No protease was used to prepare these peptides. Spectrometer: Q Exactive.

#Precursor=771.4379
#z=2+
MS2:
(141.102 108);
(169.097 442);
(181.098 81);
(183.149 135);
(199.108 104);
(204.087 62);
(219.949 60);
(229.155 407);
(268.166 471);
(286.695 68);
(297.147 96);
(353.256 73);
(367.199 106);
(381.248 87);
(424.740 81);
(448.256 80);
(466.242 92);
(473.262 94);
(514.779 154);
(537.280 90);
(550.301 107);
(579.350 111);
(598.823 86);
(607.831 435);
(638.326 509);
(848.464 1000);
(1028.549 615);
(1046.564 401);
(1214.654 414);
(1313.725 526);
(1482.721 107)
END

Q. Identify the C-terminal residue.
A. Proline (P)

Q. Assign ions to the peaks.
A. {"y2 +LP": 229.16, "b4": 466.24, "b5 +A": 537.28, "b6 +T": 638.33, "b8 +PL": 848.46, "b8++": 424.74, "b9++ +P": 473.26, "b10 +T": 1046.56, "b12 +PA": 1214.65, "b12++": 607.83, "b13 +V": 1313.73, "y4-H2O": 381.25, "y6-H2O": 579.35, "b10-H2O": 1028.55, "b10-H2O++": 514.78, "b12-H2O++": 598.82, "internal PA-CO": 141.10, "internal PA": 169.10, "internal TP-H2O": 181.10, "internal TP": 199.11, "internal PAV": 268.17, "internal PTPA": 367.20}

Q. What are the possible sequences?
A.
  LSQHATPLPTPAVLP 0.99

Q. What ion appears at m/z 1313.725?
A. The signal at m/z 1313.725 is annotated b13: the first 13 residues (LSQHATPLPTPAV), charge 1+.

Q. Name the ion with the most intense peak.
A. The ion at m/z 848.464 is b8, corresponding to the first 8 residues (LSQHATPL), charge 1+.

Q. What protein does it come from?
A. Target of Myb1 membrane trafficking protein (Tom1, O88746, Mus musculus), residues 191 to 205.

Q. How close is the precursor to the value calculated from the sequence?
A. The calculated m/z comes out at 771.4379, for an error of -0.1 ppm.